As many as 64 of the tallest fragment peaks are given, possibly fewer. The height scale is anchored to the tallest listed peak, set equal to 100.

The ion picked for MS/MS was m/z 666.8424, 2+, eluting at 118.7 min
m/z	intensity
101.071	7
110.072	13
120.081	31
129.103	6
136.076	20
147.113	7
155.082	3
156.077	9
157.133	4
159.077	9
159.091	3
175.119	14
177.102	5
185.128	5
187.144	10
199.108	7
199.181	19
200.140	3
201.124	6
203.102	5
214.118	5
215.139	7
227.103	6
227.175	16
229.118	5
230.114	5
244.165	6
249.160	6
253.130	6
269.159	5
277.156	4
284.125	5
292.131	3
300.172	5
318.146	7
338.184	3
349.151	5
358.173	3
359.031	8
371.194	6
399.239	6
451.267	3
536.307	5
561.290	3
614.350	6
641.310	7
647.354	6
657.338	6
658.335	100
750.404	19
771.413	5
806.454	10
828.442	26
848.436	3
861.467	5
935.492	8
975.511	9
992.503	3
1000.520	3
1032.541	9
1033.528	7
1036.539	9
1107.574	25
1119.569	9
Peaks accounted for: 120.081 [Imm-F]; 175.119 [y_1]; 214.118 [b_3]; 292.131 [int. SGF]; 349.151 [int. SGFG]; 358.173 [b_5]; 561.290 [y_5]; 641.310 [y_6-NH3]; 657.338 [b_8-H2O]; 658.335 [y_6]; 771.413 [y_7]; 828.442 [y_8]; 975.511 [y_9]; 1032.541 [y_10]; 1119.569 [y_11]
Possible sequences: {"GGVSGFGIPPASMR": "near certain, 99%"}
PTMs: none | Calculated monoisotopic mass: 1331.6656 Da | Mass error: +3.5 ppm | Matched intensity: 39% | Bonds covered: 8 of 13 | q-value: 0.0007 | Source protein: Derlin (DERL1, Q5ZMF9) | Protein positions: 215-228 | Organism: Gallus gallus | Order taken from the database: G1-V3, P10-M13

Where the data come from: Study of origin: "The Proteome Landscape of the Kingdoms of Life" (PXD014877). Conditions of this sample: organism: Gallus gallus; fraction: high-pH fraction 7. The proteins underwent trypsin digestion. Data were collected with HCD fragmentation on Q Exactive.